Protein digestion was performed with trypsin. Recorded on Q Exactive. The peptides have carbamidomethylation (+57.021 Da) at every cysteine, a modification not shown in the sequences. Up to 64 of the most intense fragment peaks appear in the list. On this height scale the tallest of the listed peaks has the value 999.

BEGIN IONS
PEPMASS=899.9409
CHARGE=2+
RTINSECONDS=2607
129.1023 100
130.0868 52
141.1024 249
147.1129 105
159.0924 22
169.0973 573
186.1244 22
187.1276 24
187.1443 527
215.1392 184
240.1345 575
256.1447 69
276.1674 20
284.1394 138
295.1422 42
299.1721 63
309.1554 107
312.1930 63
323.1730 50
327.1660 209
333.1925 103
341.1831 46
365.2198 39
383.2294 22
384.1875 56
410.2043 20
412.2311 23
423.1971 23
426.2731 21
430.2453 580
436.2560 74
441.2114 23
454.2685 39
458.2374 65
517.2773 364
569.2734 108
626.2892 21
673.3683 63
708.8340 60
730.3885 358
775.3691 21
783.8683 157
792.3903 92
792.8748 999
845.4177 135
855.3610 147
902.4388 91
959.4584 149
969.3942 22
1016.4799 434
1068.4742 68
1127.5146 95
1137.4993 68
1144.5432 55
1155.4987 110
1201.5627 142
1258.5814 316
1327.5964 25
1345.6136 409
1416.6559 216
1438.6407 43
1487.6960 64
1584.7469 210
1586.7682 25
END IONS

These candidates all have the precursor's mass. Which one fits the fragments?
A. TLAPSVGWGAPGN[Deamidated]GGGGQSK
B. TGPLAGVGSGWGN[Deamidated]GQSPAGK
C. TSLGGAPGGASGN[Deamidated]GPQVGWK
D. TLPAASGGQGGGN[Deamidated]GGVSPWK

D fits best. The counts of b and y ions that match are 7 for A, 1 for B, 2 for C and 23 for D.

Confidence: 99%
Peaks accounted for: y1-H2O 129.1023; y1-NH3 130.0868; PA-CO internal 141.1024; y1 147.1129; Imm-W 159.0924; PA internal 169.0973; a2 187.1443; b2 215.1392; PAA internal 240.1345; PW-CO internal 256.1447; PW internal 284.1394; b3 312.1930; PAAS internal 327.1660; y2 333.1925; GVSP internal 341.1831; b4-H2O 365.2198; b4 383.2294; PAASG internal 384.1875; a5 426.2731; y3 430.2453; b5-H2O 436.2560; PAASGG internal 441.2114; b5 454.2685; y4 517.2773; y6 673.3683; y16^2+ 708.8340; y7 730.3885; y18-H2O^2+ 783.8683; y18^2+ 792.8748; y8 845.4177; y9 902.4388; y10 959.4584; y11 1016.4799; y12-NH3 1127.5146; y12 1144.5432; y13 1201.5627; y14 1258.5814; y15-H2O 1327.5964; y15 1345.6136; y16 1416.6559; y17 1487.6960; y18 1584.7469